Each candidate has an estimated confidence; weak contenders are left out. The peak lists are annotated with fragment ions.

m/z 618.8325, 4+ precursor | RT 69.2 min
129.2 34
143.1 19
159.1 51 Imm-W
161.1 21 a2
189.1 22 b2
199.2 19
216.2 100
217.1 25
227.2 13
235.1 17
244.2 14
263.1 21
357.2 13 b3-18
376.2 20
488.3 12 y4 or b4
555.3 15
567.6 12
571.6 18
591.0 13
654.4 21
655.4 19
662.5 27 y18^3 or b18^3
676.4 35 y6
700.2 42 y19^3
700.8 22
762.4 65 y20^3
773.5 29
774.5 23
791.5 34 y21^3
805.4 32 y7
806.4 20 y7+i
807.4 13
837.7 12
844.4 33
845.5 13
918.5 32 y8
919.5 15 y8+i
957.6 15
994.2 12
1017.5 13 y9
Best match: TSWLDGKHVVFGKVLEGMDVVR - 99%
Mods: none | Elemental formula: C112H178N30O31S | Monoisotopic mass: 2471.2995 Da | Cleavages seen: 7 of 21 | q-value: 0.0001 | Protein match: Peptidyl-prolyl cis-trans isomerase B (Ppib, P24369) | Residues whose order the peaks leave open: L4-K13, G17-R22

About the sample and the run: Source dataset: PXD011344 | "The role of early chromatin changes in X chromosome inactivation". The sample comes from Mus musculus. Experimental condition: strain: TX1072 female embryonic stem cell line or derived clone; material: embryonic stem cell nuclear extract; extract: anti-FLAG immunoprecipitation, on-bead digest. The peptides come from proteins digested with trypsin. The spectra come from Orbitrap Fusion, and fragmentation was by HCD. The fragment scans are low resolution (about ±0.5 m/z).